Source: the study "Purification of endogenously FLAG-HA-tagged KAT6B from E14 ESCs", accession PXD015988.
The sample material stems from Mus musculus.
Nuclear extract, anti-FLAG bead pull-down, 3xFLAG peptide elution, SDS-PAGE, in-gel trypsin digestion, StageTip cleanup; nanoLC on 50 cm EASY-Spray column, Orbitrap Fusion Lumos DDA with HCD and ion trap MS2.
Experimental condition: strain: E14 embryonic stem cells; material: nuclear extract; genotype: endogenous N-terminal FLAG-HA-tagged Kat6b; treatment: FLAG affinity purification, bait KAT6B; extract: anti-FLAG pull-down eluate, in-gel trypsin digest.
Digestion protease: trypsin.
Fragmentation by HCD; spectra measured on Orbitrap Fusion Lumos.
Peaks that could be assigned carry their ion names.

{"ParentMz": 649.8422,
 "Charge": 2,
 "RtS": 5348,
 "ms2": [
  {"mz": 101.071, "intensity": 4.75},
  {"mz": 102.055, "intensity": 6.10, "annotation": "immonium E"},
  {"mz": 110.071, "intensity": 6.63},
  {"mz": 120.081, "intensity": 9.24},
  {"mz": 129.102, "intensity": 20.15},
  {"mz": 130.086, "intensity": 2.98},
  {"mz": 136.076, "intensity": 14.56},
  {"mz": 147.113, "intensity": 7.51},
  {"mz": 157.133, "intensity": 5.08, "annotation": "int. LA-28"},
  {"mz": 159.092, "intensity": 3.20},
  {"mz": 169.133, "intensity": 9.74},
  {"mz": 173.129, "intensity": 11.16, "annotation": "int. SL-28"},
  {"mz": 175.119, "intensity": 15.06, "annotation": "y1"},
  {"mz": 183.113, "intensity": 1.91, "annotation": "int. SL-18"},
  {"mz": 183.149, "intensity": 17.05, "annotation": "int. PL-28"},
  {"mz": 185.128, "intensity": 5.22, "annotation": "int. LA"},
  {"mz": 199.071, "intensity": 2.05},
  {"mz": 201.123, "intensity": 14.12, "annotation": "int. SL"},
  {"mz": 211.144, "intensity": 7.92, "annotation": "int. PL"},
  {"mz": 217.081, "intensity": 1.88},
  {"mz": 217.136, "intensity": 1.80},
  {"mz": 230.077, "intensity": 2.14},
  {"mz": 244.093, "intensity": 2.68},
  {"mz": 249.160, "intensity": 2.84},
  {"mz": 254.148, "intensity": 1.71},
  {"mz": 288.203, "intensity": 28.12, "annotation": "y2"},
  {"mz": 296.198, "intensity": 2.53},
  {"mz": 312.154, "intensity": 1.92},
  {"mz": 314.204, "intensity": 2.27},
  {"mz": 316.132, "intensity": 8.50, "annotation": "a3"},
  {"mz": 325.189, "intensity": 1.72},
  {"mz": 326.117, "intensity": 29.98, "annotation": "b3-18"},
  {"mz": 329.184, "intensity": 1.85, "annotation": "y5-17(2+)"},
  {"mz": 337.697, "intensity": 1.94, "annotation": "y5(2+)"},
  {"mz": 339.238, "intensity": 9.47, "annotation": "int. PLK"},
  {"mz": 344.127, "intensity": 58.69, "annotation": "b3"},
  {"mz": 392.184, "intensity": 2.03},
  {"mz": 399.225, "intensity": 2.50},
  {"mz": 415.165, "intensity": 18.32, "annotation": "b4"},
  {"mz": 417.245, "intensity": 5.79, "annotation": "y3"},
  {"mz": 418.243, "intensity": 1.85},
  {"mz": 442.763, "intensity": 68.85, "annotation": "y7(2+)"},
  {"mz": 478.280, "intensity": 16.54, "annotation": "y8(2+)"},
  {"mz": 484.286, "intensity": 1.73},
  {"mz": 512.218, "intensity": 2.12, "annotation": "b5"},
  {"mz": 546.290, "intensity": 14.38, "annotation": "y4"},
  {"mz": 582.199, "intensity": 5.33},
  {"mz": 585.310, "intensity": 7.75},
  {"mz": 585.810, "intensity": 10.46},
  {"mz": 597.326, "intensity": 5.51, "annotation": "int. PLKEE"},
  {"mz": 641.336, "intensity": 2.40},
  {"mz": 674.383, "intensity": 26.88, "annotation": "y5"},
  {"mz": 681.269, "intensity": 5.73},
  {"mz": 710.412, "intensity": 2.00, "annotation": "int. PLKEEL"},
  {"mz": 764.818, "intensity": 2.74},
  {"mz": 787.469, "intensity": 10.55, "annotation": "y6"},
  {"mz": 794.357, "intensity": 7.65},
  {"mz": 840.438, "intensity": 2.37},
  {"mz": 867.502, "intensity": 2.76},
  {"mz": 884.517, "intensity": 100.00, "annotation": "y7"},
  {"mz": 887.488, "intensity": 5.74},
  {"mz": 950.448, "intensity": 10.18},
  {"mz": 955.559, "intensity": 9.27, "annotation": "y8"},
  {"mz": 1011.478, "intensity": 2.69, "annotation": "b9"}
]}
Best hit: C[Pyro-carbamidomethyl]SLAPLKEELR 0.70; or other 0.30